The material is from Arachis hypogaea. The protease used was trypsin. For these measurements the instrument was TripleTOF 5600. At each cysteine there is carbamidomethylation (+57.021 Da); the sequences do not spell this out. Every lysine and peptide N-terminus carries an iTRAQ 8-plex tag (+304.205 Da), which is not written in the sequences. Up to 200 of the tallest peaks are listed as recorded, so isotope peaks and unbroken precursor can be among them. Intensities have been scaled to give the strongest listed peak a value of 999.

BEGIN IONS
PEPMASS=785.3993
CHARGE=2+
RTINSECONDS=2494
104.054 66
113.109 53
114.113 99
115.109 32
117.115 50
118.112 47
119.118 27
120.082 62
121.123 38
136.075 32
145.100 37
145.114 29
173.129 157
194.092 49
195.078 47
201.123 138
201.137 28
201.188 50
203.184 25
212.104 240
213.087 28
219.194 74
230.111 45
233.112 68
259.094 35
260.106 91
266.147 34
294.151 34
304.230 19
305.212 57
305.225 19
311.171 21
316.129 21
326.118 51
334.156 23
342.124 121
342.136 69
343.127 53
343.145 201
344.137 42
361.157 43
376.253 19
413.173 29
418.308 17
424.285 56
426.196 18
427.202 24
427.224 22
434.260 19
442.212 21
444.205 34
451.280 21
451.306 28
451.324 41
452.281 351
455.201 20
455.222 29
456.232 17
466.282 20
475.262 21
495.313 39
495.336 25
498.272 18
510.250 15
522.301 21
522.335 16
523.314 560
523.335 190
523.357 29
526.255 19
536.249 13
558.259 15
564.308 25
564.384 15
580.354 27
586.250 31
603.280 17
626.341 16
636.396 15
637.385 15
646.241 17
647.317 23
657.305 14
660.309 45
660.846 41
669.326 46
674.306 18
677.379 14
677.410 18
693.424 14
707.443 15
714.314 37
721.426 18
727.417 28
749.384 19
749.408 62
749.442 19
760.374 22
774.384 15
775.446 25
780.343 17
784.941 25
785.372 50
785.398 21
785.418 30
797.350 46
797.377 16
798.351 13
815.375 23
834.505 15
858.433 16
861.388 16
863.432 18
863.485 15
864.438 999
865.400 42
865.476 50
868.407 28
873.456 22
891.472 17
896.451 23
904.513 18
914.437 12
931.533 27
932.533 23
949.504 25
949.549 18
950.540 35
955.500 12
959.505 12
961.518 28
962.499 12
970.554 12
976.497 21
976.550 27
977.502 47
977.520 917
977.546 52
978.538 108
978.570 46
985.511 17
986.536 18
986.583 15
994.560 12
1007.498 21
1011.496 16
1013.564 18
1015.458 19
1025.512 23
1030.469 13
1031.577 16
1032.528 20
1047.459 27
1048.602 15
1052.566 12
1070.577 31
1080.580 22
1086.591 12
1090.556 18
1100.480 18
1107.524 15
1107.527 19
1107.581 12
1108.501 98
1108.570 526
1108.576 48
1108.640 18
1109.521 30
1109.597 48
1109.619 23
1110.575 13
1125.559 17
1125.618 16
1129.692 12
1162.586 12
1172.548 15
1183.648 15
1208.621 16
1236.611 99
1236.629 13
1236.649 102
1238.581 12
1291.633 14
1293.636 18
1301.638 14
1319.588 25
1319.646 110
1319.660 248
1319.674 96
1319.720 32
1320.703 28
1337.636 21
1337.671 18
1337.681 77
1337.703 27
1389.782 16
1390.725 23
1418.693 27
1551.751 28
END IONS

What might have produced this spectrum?
FAPEDIMQTVD (confident, 99%)

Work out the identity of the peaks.
233.112 (y2), 334.156 (y3), 1047.459 (y9), 452.281 (b1), 523.314 (b2), 749.408 (b4), 864.438 (b5), 977.520 (b6), 1108.570 (b7), 1236.611 (b8), 1337.681 (b9), 444.205 (y4-H2O), 1100.480 (y10-H2O), 959.505 (b6-H2O), 1090.556 (b7-H2O), 1319.660 (b9-H2O), 424.285 (a1), 495.313 (a2), 1208.621 (a8), 173.129 (internal TV-CO), 201.123 (internal TV), 212.104 (internal QT-H2O), 230.111 (internal QT), 260.106 (internal MQ), 586.250 (internal PEDIM), 714.314 (internal PEDIMQ), 104.054 (imm. M), 305.212 (intact tag), 113.109 (reporter ion), 114.113 (reporter ion), 115.109 (reporter ion), 117.115 (reporter ion), 118.112 (reporter ion), 119.118 (reporter ion), 121.123 (reporter ion)

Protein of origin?
Putative L24 ribosomal protein (Ahy_Scaffold1g107000, B4UWB3), residues 136 to 146; the same sequence is also encoded elsewhere (other genes: 1).

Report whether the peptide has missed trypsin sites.
None were missed.

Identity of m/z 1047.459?
m/z 1047.459 is labelled y9, which refers to the last 9 residues (PEDIMQTVD), charge 1+.

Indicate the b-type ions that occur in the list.
b1, b2, b4, b5, b6, b7, b8 and b9.